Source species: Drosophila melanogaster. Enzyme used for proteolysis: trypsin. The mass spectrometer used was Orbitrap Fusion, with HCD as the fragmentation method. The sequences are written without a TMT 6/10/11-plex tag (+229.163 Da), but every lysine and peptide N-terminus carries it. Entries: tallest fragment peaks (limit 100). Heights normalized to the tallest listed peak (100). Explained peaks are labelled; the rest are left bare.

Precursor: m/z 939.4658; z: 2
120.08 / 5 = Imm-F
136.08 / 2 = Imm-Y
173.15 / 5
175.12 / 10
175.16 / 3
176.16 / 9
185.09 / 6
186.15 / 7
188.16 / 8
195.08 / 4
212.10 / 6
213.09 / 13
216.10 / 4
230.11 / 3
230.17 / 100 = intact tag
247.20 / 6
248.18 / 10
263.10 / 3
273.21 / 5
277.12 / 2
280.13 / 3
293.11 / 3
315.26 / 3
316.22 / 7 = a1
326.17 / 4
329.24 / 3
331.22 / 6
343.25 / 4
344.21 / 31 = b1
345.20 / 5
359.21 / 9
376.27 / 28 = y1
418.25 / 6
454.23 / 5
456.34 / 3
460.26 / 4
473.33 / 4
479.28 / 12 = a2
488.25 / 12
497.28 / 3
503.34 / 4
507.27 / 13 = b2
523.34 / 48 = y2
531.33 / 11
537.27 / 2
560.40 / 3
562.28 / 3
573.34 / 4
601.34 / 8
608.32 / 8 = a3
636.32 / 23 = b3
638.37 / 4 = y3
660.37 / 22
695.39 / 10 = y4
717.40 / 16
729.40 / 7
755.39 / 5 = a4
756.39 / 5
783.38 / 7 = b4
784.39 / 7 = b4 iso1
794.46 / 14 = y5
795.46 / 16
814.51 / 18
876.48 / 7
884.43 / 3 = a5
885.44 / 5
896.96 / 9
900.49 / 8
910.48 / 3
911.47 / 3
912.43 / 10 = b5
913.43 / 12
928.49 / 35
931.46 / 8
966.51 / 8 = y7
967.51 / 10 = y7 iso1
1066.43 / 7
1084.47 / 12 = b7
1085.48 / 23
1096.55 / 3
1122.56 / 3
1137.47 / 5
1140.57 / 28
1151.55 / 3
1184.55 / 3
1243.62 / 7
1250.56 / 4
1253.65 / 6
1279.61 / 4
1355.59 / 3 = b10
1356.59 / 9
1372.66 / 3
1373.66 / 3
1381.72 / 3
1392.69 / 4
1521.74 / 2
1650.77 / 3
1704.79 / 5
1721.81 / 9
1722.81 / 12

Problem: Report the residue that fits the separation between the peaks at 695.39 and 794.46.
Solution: The observed gap, 99.07, agrees with the residue mass of valine (V), 99.07.

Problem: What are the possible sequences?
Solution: NYEFEGDVGDFK (very high, 99%)

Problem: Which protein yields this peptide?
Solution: Transcriptional regulator ATRX homolog (XNP, Q9GQN5), residues 943 to 954.

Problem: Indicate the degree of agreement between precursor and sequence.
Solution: The computed m/z is 939.4697; the error is therefore -4.2 ppm.